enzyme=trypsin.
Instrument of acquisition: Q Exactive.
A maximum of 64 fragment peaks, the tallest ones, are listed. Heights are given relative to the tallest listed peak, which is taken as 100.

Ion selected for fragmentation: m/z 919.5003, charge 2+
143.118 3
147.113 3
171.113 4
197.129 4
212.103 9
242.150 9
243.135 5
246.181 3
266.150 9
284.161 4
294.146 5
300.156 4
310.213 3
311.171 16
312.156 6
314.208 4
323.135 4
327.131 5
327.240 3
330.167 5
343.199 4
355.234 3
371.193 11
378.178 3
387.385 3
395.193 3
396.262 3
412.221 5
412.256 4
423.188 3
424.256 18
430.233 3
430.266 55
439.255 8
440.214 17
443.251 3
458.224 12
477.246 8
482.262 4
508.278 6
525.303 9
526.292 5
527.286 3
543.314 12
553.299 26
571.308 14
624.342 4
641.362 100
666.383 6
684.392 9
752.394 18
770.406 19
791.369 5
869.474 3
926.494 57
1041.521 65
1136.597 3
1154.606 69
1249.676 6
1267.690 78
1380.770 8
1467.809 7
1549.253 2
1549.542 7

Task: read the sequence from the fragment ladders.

Given a precursor m/z of 919.5003 and a charge of 2+, the neutral mass equals 1836.986 Da.

y series | from C-terminus | start H2O + H+ (19.018):
y1 147.113: +128.095 = K
y2 246.181: +99.068 = V
y4 430.266: +184.085 = a gap (could be P + S, in either order)
y6 641.362: +211.096 = a gap (could be N + P, in either order)
y7 770.406: +129.044 = E
y8 869.474: +99.068 = V
y9 926.494: +57.020 = G
y10 1041.521: +115.027 = D
y11 1154.606: +113.085 = L/I
y12 1267.690: +113.084 = L/I
y13 1380.770: +113.080 = L/I
y14 1467.809: +87.039 = S
Subtract the last y ion from the whole peptide (MH+): 370.18 = a stretch of undetermined residues

b ladder, starting at 1.007 for a proton, read from the N-terminus:
b? 242.150: +241.143 = a gap (could be L/I + Q, in either order)
b? 371.193: +129.043 = E
b? 458.224: +87.031 = S
b? 571.308: +113.084 = L/I
b? 684.392: +113.084 = L/I

Reading, N- to C-terminus: [241.143 Da]ESLLLDGVE[211.096 Da][184.085 Da]VK (unresolved stretches are given as masses). Leu and Ile weigh the same, so both are written L.

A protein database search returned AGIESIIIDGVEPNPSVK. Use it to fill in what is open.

Gap 241.143 -> AGI (241.143)
Gap 211.096 -> PN (211.096)
Gap 184.085 -> PS (184.085)
Whole peptide: calculated 1836.983 Da, measured 1836.986.

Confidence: near certain, 99%
Matched peaks:
ion	m/z
int(GI-CO)	143.118
y1	147.113
int(GI)	171.113
int(PN)	212.103
b3	242.150
int(IE)	243.135
y2	246.181
int(PSV-H2O)	266.150
int(PSV)	284.161
int(GIE)	300.156
int(IES-H2O)	312.156
int(SII)	314.208
int(IES)	330.167
a4	343.199
b4	371.193
y4-H2O	412.256
a5	430.233
y4	430.266
b5-H2O	440.214
int(IESI)	443.251
b5	458.224
y5-NH3	527.286
a6	543.314
b6-H2O	553.299
b6	571.308
y6-NH3	624.342
y6	641.362
b7-H2O	666.383
b7	684.392
y7-H2O	752.394
y7	770.406
y8	869.474
y9	926.494
y10	1041.521
y11-H2O	1136.597
y11	1154.606
y12-H2O	1249.676
y12	1267.690
y13	1380.770
y14	1467.809